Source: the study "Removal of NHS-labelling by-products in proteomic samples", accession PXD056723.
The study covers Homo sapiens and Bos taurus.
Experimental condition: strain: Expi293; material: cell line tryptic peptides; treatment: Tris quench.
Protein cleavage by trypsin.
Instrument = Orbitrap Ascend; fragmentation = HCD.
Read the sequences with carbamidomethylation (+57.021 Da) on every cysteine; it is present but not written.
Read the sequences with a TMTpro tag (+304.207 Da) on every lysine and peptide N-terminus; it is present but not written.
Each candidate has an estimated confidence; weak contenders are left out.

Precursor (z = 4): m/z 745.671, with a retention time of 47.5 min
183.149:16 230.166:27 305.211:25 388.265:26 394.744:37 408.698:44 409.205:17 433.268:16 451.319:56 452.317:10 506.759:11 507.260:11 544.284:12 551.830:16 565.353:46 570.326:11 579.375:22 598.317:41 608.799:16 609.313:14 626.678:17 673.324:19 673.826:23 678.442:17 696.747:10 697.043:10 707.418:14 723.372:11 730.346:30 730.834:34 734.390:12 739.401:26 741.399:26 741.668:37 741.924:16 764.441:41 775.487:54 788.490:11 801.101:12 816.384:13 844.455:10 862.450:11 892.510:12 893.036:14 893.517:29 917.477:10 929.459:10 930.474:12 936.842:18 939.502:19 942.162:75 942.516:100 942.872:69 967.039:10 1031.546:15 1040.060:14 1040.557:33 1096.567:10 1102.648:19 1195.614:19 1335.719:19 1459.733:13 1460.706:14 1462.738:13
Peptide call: VRIDEYDYSKPIQGQQK [near certain]
Elemental formula: C115[13C]21H218N28[15N]6O39
Monoisotopic mass: 2978.6647 Da
Source protein: Succinate dehydrogenase [ubiquinone] flavoprotein subunit, mitochondrial (SDHA, P31040)
Protein positions: 599-615
Fragment matches:
mz,ion
305.211,tag ion
394.744,b4++
451.319,y1
551.830,y7++
579.375,y2
598.317,b7++
626.678,b10+++
723.372,b9++
739.401,b13+++
741.399,precursor-NH3++++
764.441,y4
788.490,b4
801.101,b15+++
892.510,y5
893.036,y10++
939.502,b10++
1102.648,y7
1195.614,b7